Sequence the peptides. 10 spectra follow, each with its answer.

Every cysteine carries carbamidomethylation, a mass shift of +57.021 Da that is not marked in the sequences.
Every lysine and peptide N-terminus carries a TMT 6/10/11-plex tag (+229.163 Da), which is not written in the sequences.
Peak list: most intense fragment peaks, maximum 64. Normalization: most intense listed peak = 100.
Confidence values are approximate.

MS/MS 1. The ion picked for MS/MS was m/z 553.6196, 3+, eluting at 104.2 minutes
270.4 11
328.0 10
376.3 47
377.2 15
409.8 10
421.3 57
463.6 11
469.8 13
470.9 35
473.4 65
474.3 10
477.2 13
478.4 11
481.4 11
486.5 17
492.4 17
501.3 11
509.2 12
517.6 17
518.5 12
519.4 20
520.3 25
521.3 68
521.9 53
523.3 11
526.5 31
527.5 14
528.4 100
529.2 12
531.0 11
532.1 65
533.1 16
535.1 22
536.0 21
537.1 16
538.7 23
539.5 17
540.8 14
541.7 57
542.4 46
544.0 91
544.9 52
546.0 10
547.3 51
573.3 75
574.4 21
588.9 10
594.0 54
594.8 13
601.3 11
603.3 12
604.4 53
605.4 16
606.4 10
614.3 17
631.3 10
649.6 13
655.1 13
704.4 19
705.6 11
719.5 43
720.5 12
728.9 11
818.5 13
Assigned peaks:
- 376.3: y1 +K
- 473.4: y2 +P
- 604.4: y3 +M
- 719.5: y4 +N[Deamidated]
- 818.5: y5 +V
- 409.8: y5 2+
- 544.0: y7 2+ +MH
- 601.3: y8 2+ +D
- 573.3: b3 +MPD
- 704.4: b4 +M
- 421.3: b5 2+ +H
- 470.9: b6 2+ +V
- 528.4: b7 2+ +N[Deamidated]
- 594.0: b8 2+ +M
- 377.2: y1 M+1
- 474.3: y2 M+1
- 574.4: b3 M+1
- 605.4: y3 M+1
- 720.5: y4 M+1
Proposed sequence: MPDMHVN[Deamidated]MPK (confidence 0.98)

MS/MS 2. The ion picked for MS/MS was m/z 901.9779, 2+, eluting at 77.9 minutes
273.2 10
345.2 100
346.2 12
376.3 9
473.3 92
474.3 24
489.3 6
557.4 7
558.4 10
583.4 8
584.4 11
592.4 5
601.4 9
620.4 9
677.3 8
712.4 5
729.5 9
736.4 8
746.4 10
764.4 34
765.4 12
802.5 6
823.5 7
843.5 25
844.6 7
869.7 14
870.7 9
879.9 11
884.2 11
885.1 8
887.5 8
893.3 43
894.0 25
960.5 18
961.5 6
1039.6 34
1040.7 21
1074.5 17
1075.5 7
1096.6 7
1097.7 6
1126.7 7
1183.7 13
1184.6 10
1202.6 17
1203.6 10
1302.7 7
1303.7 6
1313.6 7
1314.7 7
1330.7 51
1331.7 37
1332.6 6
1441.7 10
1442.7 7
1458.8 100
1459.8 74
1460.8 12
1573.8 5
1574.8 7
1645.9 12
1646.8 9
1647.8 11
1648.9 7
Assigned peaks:
- 376.3: y1 +K
- 473.3: y2 +P
- 601.4: y3 +Q
- 729.5: y4 +Q
- 843.5: y5 +N
- 1039.6: y7 +PV
- 1126.7: y8 +S
- 1183.7: y9 +G
- 1458.8: y12 +GSM
- 345.2: b1 +N[Deamidated]
- 489.3: b3 +GS
- 620.4: b4 +M
- 677.3: b5 +G
- 764.4: b6 +S
- 960.5: b8 +PV
- 1074.5: b9 +N
- 1202.6: b10 +Q
- 1330.7: b11 +Q
- 583.4: y3-H2O
- 584.4: y3-NH3
- 712.4: y4-NH3
- 1441.7: y12-NH3
- 746.4: b6-H2O
- 1313.6: b11-NH3
- 736.4: a6
- 1302.7: a11
- 893.3: p-H2O 2+
- 474.3: y2 M+1
- 765.4: b6 M+1
- 844.6: y5 M+1
- 961.5: b8 M+1
- 1040.7: y7 M+1
- 1075.5: b9 M+1
- 1203.6: b10 M+1
- 1331.7: b11 M+1
- 1442.7: y12-NH3 M+1
- 1459.8: y12 M+1
Proposed sequence: N[Deamidated]GSMGSPVNQQPK (confidence 0.99)

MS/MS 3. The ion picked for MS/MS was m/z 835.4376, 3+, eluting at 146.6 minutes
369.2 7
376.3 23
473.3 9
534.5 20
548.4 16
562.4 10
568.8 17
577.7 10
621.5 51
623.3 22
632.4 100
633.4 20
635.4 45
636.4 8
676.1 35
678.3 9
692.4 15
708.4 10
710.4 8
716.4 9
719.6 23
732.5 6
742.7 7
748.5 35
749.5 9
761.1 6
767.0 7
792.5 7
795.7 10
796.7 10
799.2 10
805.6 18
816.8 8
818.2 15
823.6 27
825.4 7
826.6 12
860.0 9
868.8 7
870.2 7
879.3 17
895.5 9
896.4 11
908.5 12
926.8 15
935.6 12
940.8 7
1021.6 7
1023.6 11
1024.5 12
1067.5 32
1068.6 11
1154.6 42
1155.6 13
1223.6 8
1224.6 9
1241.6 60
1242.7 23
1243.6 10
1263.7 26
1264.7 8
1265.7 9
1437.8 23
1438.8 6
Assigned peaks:
- 376.3: y1 +K
- 548.4: y3 +GD
- 635.4: y4 +S
- 748.5: y5 +L
- 895.5: y6 +F
- 1067.5: y8 +N[Deamidated]G
- 534.5: y8 2+
- 1263.7: y10 +PV
- 632.4: y10 2+
- 676.1: y11 2+ +S
- 732.5: y12 2+ +L
- 692.4: b4
- 1154.6: b8
- 1241.6: b9 +S
- 621.5: b9 2+
- 1437.8: b11 +PV
- 719.6: b11 2+
- 805.6: b13 2+ +N[Deamidated]G
- 879.3: b14 2+ +F
- 473.3: y2-H2O
- 767.0: y13-H2O 2+
- 1023.6: b7-H2O
- 1223.6: b9-H2O
- 710.4: b11-H2O 2+
- 796.7: b13-H2O 2+
- 870.2: b14-H2O 2+
- 935.6: b15 2+ or y7-NH3
- 636.4: y4 M+1
- 749.5: y5 M+1
- 1068.6: y8 M+1
- 1155.6: b8 M+1
- 1242.7: b9 M+1
- 1264.7: y10 M+1
- 1438.8: b11 M+1
Proposed sequence: YDAIFDSLSPVN[Deamidated]GFLSGDK (confidence 0.95)

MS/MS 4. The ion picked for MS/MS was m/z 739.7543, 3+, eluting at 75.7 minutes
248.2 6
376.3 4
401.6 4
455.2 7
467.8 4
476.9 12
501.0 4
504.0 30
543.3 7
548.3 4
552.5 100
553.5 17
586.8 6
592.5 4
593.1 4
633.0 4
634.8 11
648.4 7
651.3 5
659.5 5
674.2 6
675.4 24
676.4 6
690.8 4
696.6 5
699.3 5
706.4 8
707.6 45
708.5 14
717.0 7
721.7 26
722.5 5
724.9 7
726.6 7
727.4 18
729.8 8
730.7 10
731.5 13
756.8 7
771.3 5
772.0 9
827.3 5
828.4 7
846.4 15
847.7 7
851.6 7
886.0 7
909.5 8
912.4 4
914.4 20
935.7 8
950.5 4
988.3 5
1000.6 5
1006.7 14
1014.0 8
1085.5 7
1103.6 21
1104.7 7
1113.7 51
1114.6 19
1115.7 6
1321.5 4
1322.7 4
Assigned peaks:
- 376.3: y1 +K
- 675.4: y4 +PTT
- 909.5: y6 +PH
- 1006.7: y7 +P
- 504.0: y7 2+
- 1103.6: y8 +P
- 552.5: y8 2+
- 721.7: y12 2+
- 950.5: y17 2+
- 674.2: b5
- 846.4: b7 +TA
- 1000.6: b9 +PG
- 501.0: b9 2+
- 1113.7: b10 +L
- 771.3: b14 2+
- 828.4: b7-H2O
- 676.4: y4 M+1
- 1104.7: y8 M+1
- 1114.6: b10 M+1
Proposed sequence: SQASATAPGLPPPHPTTK at M+1 (confidence 0.99)

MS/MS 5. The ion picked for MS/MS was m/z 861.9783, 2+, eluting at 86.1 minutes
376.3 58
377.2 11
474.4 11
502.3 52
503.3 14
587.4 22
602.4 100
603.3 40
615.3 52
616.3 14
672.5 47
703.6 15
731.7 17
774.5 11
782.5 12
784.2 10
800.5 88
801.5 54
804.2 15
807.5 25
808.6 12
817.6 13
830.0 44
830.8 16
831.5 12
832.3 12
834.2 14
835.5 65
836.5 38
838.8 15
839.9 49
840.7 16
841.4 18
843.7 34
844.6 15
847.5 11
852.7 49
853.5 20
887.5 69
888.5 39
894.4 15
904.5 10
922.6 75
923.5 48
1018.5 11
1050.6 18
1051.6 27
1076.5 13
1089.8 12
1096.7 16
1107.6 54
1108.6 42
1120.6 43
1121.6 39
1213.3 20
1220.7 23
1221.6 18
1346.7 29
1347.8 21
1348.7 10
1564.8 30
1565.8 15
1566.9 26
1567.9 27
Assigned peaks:
- 376.3: y1 +K
- 602.4: y3 +PE
- 800.5: y5 +PT
- 887.5: y6 +S
- 1050.6: y7 +Y
- 1107.6: y8 +G
- 1220.7: y9 +L
- 1348.7: y10 +Q
- 502.3: b3 +SGQ
- 615.3: b4 +L
- 672.5: b5 +G
- 835.5: b6 +Y
- 922.6: b7 +S
- 1120.6: b9 +PT
- 1346.7: b11 +PE
- 782.5: y5-H2O
- 904.5: b7-H2O
- 474.4: a3
- 587.4: a4
- 703.6: y4 or y11 2+
- 852.7: p-H2O 2+
- 377.2: y1 M+1
- 503.3: b3 M+1
- 603.3: y3 M+1
- 616.3: b4 M+1
- 801.5: y5 M+1
- 836.5: b6 M+1
- 888.5: y6 M+1
- 923.5: b7 M+1
- 1108.6: y8 M+1
- 1221.6: y9 M+1
- 1347.8: b11 M+1
Proposed sequence: SGQLGYSPTPEK at M+1 (confidence 0.99)

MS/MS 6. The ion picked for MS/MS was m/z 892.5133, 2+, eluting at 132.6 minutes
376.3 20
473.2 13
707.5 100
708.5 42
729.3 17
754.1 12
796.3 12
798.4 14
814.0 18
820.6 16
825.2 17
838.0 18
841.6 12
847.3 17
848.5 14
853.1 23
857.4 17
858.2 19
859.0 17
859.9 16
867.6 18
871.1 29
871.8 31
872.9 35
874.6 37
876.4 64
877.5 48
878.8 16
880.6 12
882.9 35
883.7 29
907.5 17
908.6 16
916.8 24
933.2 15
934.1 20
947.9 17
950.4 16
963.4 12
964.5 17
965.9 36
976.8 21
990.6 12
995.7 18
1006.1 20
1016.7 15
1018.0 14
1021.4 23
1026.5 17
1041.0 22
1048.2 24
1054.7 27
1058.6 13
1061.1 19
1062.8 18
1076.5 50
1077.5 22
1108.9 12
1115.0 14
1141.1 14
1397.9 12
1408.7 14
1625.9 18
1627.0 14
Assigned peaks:
- 376.3: y1 +K
- 707.5: y4 +PSF
- 820.6: y5 +L
- 907.5: y6 +S
- 1054.7: y7 +F
- 1397.9: y10 +SQQ
- 473.2: b3 +GVS
- 729.3: b5 +QQ
- 876.4: b6 +F
- 963.4: b7 +S
- 1076.5: b8 +L
- 1058.6: b8-H2O
- 882.9: p-H2O 2+
- 708.5: y4 M+1
- 1077.5: b8 M+1
Proposed sequence: GVSQQFSLPSFK at M+1 (confidence 0.99)

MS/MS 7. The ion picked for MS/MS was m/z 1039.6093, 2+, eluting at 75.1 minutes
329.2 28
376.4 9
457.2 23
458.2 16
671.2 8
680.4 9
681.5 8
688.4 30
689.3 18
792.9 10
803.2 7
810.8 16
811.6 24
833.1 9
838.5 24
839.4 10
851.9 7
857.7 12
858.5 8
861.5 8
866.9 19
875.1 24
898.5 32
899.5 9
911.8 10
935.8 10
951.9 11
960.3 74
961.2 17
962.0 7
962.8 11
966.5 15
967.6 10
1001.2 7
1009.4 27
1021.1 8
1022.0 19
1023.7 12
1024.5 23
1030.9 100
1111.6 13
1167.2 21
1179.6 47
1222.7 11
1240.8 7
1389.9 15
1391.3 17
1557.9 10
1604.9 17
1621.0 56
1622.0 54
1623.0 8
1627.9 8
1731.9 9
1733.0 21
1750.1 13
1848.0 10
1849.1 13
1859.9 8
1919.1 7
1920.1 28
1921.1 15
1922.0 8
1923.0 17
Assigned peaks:
- 376.4: y1 +K
- 688.4: y5
- 898.5: y7 +PL
- 1111.6: y9 +GR
- 1621.0: y13
- 875.1: y14 2+ +Q
- 329.2: b1 +V
- 457.2: b2 +Q
- 838.5: b5 +PFH
- 966.5: b6 +Q
- 1023.7: b7 +G
- 1179.6: b8 +R
- 1389.9: b10 +PL
- 1557.9: b12 +PA
- 851.9: b14 2+ +SG
- 1222.7: y10-NH3
- 1731.9: y14-NH3
- 1627.9: b13-NH3
- 1030.9: p-NH3 2+
- 839.4: b5 M+1
- 899.5: y7 M+1
- 967.6: b6 M+1
- 1622.0: y13 M+1
Proposed sequence: VQPFHQGRPLPASGK at M+1 (confidence 0.99)

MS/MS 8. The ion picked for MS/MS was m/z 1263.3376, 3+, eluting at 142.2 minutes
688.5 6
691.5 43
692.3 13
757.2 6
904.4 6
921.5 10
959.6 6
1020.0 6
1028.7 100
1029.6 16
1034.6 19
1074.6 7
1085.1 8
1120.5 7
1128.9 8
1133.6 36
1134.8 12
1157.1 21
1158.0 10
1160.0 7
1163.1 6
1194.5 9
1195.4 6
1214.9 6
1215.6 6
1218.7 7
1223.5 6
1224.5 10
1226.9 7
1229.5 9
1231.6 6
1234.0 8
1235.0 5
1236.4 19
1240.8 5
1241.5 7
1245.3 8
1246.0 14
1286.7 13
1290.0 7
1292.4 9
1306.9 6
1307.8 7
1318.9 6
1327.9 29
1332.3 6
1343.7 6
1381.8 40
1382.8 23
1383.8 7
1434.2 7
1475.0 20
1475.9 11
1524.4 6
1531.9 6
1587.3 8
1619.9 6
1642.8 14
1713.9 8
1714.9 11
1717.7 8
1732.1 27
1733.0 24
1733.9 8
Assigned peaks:
- 959.6: y6
- 1074.6: y7 +D
- 1381.8: y10 +PPL
- 691.5: y10 2+
- 757.2: y11 2+ +M
- 1713.9: y13 +NS
- 1028.7: y17 2+
- 1085.1: y18 2+ +L
- 1128.9: y19 2+ +S
- 1157.1: y20 2+ +G
- 1327.9: y24 2+
- 921.5: b6
- 1034.6: b7 +L
- 1133.6: b8 +V
- 1475.0: b12
- 1531.9: b13 +G
- 1732.1: b15 +SL
- 904.4: b6-NH3
- 1714.9: b15-NH3
- 1194.5: b22-H2O 2+
- 1382.8: y10 M+1
- 1475.9: b12 M+1
- 1733.0: b15 M+1
Proposed sequence: DYVNSLLVQGGVGSLPGTSNSMPPLDVENIQK at M+1 (confidence 0.85)

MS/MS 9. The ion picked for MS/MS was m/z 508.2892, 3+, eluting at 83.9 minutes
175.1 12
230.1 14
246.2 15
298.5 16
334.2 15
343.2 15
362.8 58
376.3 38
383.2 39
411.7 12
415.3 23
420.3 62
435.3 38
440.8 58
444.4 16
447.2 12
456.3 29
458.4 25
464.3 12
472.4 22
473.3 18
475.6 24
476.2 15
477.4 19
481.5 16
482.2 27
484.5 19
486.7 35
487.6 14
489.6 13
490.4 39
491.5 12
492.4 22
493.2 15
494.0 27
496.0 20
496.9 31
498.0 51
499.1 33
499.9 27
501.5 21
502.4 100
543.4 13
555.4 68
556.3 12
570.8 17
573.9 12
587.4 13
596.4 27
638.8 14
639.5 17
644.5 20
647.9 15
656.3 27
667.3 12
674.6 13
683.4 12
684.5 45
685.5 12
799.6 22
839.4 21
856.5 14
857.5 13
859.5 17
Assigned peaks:
- 175.1: y1 +R
- 246.2: y2 +A
- 383.2: y3 +H
- 482.2: y4 +V
- 596.4: y5 +N
- 667.3: y6 +A
- 334.2: y6 2+
- 362.8: y7 2+ +G
- 839.4: y8 +N[Deamidated]
- 420.3: y8 2+
- 343.2: b1 +L
- 456.3: b2 +L
- 555.4: b3 +V
- 684.5: b4 +E
- 799.6: b5 +N[Deamidated]
- 856.5: b6 +G
- 570.8: b9 2+ +ANV
- 639.5: b10 2+ +H
- 464.3: b7 2+ or y4-H2O
- 502.4: p-H2O 3+
- 556.3: b3 M+1
- 685.5: b4 M+1
Proposed sequence: LLVEN[Deamidated]GANVHAR (confidence 0.99)

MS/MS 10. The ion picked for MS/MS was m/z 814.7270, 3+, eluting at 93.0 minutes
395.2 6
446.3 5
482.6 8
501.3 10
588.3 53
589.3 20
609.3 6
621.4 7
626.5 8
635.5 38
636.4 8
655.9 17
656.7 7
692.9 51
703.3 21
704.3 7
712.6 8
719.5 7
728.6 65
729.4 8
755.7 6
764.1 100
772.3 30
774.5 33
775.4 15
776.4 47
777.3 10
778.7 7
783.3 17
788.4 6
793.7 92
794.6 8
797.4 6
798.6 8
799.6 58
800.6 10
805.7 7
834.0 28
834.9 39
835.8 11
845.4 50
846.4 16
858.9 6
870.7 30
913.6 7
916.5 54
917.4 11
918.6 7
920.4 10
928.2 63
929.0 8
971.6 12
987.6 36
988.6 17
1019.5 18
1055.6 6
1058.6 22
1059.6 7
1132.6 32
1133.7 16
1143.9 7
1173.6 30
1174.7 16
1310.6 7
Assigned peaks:
- 501.3: y5
- 588.3: y6 +S
- 703.3: y7 +D
- 774.5: y8 +A
- 845.4: y9 +A
- 916.5: y10 +A
- 987.6: y11 +A
- 1058.6: y12 +A
- 1173.6: y13 +D
- 1310.6: y14 +H
- 655.9: y14 2+
- 712.6: y15 2+ +L
- 805.7: y17 2+ +SV
- 834.0: y18 2+ +G
- 446.3: b2 +SE
- 776.4: b5 +QSN[Deamidated]
- 920.4: b7 +GS
- 1019.5: b8 +V
- 1132.6: b9 +L
- 635.5: b10 2+ +H
- 692.9: b11 2+ +D
- 728.6: b12 2+ +A
- 764.1: b13 2+ +A
- 799.6: b14 2+ +A
- 834.9: b15 2+ +A
- 870.7: b16 2+ +A
- 928.2: b17 2+ +D
- 971.6: b18 2+ +S
- 1055.6: b20 2+ +PA
- 719.5: b12-H2O 2+
- 589.3: y6 M+1
- 704.3: y7 M+1
- 775.4: y8 M+1
- 777.3: b5 M+1
- 846.4: y9 M+1
- 917.4: y10 M+1
- 988.6: y11 M+1
- 1059.6: y12 M+1
- 1133.7: b9 M+1
- 1174.7: y13 M+1
Proposed sequence: SEQSN[Deamidated]GSVLHDAAAAADSPAGTR (confidence 0.95)

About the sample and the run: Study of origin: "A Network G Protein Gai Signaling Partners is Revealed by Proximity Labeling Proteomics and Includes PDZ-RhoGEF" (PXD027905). The analysed material came from Homo sapiens. enzyme=trypsin. The instrument was Orbitrap Fusion, and the fragmentation method was CID. Fragment m/z values are accurate only to about 0.5.